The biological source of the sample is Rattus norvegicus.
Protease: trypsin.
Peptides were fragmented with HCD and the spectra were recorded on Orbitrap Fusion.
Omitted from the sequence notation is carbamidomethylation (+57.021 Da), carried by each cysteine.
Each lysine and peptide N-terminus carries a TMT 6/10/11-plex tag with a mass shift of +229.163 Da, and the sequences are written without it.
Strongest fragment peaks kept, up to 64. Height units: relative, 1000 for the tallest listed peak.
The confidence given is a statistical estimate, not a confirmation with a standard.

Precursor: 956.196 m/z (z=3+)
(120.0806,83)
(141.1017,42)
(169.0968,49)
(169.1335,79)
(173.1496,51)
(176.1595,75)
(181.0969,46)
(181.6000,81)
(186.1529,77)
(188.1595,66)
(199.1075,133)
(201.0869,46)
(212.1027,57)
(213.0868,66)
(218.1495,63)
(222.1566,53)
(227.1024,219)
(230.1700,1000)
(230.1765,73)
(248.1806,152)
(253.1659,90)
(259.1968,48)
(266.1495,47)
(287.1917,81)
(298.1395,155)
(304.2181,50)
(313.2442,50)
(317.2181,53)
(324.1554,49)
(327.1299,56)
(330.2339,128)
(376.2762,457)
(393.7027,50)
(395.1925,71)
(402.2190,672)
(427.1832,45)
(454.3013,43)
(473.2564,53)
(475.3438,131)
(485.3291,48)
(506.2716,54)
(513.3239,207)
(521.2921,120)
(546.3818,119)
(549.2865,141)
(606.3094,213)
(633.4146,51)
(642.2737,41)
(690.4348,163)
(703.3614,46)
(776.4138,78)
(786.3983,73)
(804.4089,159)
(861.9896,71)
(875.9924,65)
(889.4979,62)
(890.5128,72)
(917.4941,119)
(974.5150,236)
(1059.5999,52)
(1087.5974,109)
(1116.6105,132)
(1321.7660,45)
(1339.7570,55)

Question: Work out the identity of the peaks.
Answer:
- 120.0806: immonium F
- 141.1017: internal PA-CO
- 169.0968: internal PA
- 181.0969: internal PT-H2O
- 199.1075: internal PT
- 201.0869: internal EA
- 227.1024: internal PE
- 230.1700: cleaved tag
- 259.1968: a1
- 266.1495: internal PAP
- 287.1917: b1
- 298.1395: internal APE
- 324.1554: internal PEP
- 376.2762: y1
- 395.1925: internal PAPE
- 402.2190: b2
- 427.1832: internal EPEA
- 475.3438: y2
- 521.2921: a3
- 546.3818: y3
- 549.2865: b3
- 606.3094: b4
- 633.4146: y4
- 690.4348: y5
- 703.3614: b5
- 776.4138: a6
- 786.3983: b6-H2O
- 804.4089: b6
- 875.9924: b15²⁺
- 889.4979: a7
- 890.5128: y7
- 917.4941: b7
- 974.5150: b8
- 1059.5999: a9
- 1087.5974: b9
- 1116.6105: y9
- 1339.7570: b11-NH3

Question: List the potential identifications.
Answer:
- GDFGPTLGLLRPAPEPEAEGSAVK (0.99)

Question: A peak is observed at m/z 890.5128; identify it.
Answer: The peak at m/z 890.5128 is the ion y7, which here means the last 7 residues (AEGSAVK), charge 1+.

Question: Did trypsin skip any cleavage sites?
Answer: No site was missed.

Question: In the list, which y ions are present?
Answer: y1, y2, y3, y4, y5, y7 and y9.